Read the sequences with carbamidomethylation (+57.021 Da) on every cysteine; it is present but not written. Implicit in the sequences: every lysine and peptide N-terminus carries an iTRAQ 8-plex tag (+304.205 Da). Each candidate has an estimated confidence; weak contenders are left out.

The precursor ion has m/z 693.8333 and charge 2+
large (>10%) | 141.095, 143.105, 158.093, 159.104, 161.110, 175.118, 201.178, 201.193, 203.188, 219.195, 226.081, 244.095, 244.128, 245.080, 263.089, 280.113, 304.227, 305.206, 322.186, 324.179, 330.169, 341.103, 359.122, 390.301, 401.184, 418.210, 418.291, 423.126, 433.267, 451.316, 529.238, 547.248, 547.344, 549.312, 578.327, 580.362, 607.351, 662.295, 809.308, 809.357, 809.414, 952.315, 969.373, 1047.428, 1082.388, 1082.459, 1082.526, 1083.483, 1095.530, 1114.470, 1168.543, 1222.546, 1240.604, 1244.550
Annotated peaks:
- 175.118: y(1)
- 418.210: y(3)
- 547.248: y(4)
- 809.357: y(6)
- 969.373: y(7)
- 418.291: b(1)
- 578.327: b(2)
- 158.093: y(1)-NH3
- 401.184: y(3)-NH3
- 529.238: y(4)-H2O
- 390.301: a(1)
- 359.122: int(DEN)
Likeliest peptide: ICFDENER
Assignment confidence: fairly confident
Formula: C51[13C]7H91N16[15N]O20S
Monoisotopic mass: 1385.6552 Da
Mass error: -2.3 ppm
Share of listed intensity explained: 28%
From protein: Guanylate cyclase soluble subunit alpha-2 (Gucy1a2, Q9WVI4)
Neutral mass: 1385.652 Da

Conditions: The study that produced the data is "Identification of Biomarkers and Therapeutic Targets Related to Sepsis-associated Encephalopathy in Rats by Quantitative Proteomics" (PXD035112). The sample is from Rattus norvegicus. Whole brains (3 pooled per tube) lysed in SDS buffer, reduced, alkylated, trypsin digested, iTRAQ 8-plex labelled, high-pH reversed-phase fractionated into 12 fractions, nano-LC C18 with data-dependent acquisition on a TripleTOF 5600. Experimental condition: strain: Sprague-Dawley; material: whole brain tissue; time: 24 h after surgery; mixed groups: cecal ligation and puncture sepsis and sham surgery. Peptides were generated by digestion with trypsin. Spectrometer: TripleTOF 5600.